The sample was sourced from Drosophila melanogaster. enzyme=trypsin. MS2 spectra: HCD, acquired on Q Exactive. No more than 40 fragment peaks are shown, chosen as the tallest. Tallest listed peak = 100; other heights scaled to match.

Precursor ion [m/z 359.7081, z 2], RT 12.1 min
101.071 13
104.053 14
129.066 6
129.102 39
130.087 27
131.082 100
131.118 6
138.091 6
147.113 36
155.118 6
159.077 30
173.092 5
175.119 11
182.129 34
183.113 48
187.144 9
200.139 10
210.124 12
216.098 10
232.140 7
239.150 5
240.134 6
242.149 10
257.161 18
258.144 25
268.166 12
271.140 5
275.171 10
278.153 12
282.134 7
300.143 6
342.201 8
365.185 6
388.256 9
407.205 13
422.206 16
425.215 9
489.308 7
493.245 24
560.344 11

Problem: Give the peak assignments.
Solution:
- 147.11: y1 +K
- 275.17: y2 +Q
- 388.26: y3 +L
- 489.31: y4 +T
- 560.34: y5 +A
- 159.08: b2 +SA
- 129.10: y1-H2O
- 130.09: y1-NH3
- 257.16: y2-H2O
- 258.14: y2-NH3
- 131.08: a2
- 101.07: immonium Q

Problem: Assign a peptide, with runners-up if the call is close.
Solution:
* SAATLQK | very strong, 99%

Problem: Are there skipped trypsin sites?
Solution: There are none.

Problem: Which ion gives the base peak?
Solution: Assignment for m/z 131.082: a2, i.e. the first 2 residues (SA), charge 1+, minus CO.

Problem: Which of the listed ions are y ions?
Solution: y1, y2, y3, y4 and y5.

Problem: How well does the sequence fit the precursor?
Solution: Theoretical m/z = 359.7083, thus error = -0.6 ppm.